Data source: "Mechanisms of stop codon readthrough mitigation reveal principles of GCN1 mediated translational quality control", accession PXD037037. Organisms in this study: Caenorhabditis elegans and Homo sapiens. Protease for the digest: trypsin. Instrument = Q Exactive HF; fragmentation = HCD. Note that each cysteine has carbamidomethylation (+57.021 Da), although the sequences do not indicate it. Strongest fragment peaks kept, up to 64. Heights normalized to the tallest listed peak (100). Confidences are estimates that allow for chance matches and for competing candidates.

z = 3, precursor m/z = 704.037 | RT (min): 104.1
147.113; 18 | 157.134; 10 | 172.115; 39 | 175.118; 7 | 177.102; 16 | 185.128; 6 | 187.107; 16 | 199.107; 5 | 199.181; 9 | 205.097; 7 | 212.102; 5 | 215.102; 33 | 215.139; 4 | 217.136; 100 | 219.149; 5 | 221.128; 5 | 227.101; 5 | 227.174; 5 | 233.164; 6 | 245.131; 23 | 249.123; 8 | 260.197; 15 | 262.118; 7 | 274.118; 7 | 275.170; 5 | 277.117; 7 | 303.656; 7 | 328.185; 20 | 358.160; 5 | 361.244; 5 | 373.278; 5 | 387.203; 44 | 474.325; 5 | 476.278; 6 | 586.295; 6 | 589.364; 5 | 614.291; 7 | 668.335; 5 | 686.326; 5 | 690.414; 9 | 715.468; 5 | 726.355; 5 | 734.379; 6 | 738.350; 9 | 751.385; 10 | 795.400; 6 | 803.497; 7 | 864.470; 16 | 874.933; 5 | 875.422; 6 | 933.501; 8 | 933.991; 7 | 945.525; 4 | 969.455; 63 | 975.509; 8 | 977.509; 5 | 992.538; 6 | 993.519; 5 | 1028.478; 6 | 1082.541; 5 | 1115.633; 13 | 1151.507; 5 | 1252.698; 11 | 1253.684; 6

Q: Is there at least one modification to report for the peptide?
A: No modifications to list.

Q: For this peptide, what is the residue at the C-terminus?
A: The residue is lysine (K).

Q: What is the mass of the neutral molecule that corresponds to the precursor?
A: Mass (neutral) 2109.089 Da, computed as (m/z − 1.00728) × 3.

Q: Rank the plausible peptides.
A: MLFESLHHGLDDIQTLIK (99%)

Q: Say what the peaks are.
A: y1 = 147.113; a2 = 217.136; b2 = 245.131; y2 = 260.197; y3 = 373.278; y4 = 474.325; y6 = 715.468; y16^2 = 933.501; y8 = 945.525; y10 = 1115.633; y11 = 1252.698